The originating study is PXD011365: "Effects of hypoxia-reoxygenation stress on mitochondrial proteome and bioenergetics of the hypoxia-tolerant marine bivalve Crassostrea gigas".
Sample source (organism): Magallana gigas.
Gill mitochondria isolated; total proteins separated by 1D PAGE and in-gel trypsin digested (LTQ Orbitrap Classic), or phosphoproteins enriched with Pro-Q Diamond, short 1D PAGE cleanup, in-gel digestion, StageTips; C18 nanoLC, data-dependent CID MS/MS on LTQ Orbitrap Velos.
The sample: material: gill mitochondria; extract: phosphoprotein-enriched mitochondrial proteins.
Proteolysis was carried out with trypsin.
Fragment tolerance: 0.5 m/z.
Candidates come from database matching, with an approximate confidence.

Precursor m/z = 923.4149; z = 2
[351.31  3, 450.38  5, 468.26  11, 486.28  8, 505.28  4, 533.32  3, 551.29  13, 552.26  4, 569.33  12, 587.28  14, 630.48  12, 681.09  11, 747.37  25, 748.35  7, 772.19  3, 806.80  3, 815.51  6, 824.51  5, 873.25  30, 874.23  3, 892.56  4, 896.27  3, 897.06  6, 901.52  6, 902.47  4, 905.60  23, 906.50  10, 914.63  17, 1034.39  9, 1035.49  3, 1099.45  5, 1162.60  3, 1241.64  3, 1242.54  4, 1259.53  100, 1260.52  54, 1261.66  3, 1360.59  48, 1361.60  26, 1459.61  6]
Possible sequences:
  TPSTVTPQDGDNQENSR (confident, 99%)
Molecular formula: C72H116N24O33 | Monoisotopic mass: 1844.8137 Da | Share of listed intensity explained: 84% | Backbone bonds with an ion: 9 of 16 | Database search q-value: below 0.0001 | Neutral mass: 1844.815 Da | Order not shown by the fragments: S3-T4, D9-D11, N12-Q13, E14-R17
Marked peaks: 468.26 (b5-H2O); 486.28 (b5); 505.28 (y4); 569.33 (b6-H2O); 587.28 (b6); 630.48 (y11++); 681.09 (y12++); 747.37 (y6); 748.35 (y6 isotope); 815.51 (y15-H2O++); 824.51 (y15++); 873.25 (y16++); 901.52 (y8-H2O); 902.47 (y8-H2O isotope); 914.63 (p-H2O++); 1034.39 (y9); 1035.49 (y9 isotope); 1099.45 (b11); 1162.60 (y10); 1241.64 (y11-H2O); 1242.54 (y11-NH3); 1259.53 (y11); 1260.52 (y11 isotope); 1360.59 (y12); 1361.60 (y12 isotope); 1459.61 (y13)